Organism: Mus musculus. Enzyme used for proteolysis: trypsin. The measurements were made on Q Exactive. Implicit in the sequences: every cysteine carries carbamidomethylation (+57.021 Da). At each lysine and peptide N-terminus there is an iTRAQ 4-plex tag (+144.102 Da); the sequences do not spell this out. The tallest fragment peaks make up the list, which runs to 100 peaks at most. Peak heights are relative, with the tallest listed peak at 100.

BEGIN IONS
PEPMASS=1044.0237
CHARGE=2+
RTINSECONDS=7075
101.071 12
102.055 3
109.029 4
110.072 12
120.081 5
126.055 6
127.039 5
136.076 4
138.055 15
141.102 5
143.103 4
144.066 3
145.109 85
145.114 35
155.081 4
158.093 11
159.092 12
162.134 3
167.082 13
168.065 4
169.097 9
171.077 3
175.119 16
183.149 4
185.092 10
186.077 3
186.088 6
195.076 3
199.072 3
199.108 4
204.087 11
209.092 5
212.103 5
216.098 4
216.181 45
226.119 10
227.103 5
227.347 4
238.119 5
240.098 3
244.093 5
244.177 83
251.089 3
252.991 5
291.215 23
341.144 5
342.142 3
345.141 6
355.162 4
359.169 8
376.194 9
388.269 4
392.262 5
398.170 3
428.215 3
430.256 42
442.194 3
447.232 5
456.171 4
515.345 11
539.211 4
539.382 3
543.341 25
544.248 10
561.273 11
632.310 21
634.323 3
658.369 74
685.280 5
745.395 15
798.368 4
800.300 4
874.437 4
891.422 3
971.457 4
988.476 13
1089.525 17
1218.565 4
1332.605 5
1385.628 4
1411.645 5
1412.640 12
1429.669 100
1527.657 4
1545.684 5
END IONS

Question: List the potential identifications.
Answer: VWLDPNETNEIANANSR (99%)

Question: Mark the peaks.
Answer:
immonium E: 102.06
cleaved tag: 145.11
y(1)-NH3: 158.09
immonium W: 159.09
y(1): 175.12
int(AN): 186.09
int(PN): 212.10
int(TN): 216.10
a(1): 216.18
int(NE): 244.09
b(1): 244.18
int(PNE): 341.14
int(NET): 345.14
y(3)-NH3: 359.17
y(3): 376.19
int(NEIA): 428.22
b(2): 430.26
int(PNET): 442.19
y(4): 447.23
int(DPNE): 456.17
a(3): 515.35
b(3): 543.34
y(5)-NH3: 544.25
y(5): 561.27
y(6): 632.31
b(4): 658.37
int(PNETNE): 685.28
y(7): 745.40
y(8): 874.44
y(9)-NH3: 971.46
y(9): 988.48
y(10): 1089.53
y(11): 1218.57
y(12): 1332.61
y(13)-H2O: 1411.65
y(13)-NH3: 1412.64
y(13): 1429.67
y(14)-NH3: 1527.66